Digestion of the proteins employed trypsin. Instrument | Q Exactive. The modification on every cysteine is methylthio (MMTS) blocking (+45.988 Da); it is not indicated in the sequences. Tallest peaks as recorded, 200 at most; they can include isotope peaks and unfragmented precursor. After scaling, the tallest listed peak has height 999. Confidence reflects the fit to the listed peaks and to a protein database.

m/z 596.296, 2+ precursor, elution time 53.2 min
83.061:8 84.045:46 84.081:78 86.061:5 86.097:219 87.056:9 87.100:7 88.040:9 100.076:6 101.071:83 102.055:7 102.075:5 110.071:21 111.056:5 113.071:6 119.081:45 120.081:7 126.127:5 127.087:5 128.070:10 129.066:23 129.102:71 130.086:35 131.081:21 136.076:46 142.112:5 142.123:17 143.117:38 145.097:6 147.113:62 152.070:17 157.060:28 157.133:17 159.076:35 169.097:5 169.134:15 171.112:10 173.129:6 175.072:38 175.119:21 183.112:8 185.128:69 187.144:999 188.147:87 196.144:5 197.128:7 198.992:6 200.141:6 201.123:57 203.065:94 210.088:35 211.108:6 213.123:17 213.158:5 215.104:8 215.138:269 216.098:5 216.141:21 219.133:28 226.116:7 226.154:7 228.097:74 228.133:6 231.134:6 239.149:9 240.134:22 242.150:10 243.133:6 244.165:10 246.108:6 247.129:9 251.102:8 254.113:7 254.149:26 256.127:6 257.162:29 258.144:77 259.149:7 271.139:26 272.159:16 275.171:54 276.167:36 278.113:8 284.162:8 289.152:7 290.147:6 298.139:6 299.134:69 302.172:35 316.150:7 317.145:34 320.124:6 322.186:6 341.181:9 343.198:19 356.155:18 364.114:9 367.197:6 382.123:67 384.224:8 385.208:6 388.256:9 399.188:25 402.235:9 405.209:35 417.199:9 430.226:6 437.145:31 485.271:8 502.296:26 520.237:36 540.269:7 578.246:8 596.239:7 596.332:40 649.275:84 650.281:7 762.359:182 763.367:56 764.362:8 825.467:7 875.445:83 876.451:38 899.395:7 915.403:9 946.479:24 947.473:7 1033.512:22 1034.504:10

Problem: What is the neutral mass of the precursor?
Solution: Taking the proton mass 1.00728 off the m/z and then multiplying by 2 gives 1190.577 Da.

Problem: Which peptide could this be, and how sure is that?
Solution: ASSAILEDETR, probability 99%

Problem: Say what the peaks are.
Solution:
84.045: immonium E-H2O
86.097: immonium L/I
87.100: immonium L/I iso1
88.040: immonium D
102.055: immonium E
131.081: a2
159.076: b2
175.119: y1
228.097: b3-H2O
246.108: b3
254.149: int. SAI-H2O
272.159: int. SAI
276.167: y2
289.152: a4
299.134: b4-H2O
317.145: b4
402.235: a5
405.209: y3
430.226: b5
520.237: y4
649.275: y5
650.281: y5 iso1
762.359: y6
763.367: y6 iso1
875.445: y7
876.451: y7 iso1
946.479: y8
1033.512: y9

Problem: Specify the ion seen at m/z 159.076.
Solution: mz=159.076; ion=b2; description=the first 2 residues (AS), charge 1+

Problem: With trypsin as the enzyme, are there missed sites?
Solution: No.

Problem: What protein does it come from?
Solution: Serine/threonine-protein phosphatase 2B catalytic subunit A1 (CNA1, P23287), residues 444 to 454.

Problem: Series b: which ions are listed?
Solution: b2, b3, b4 and b5.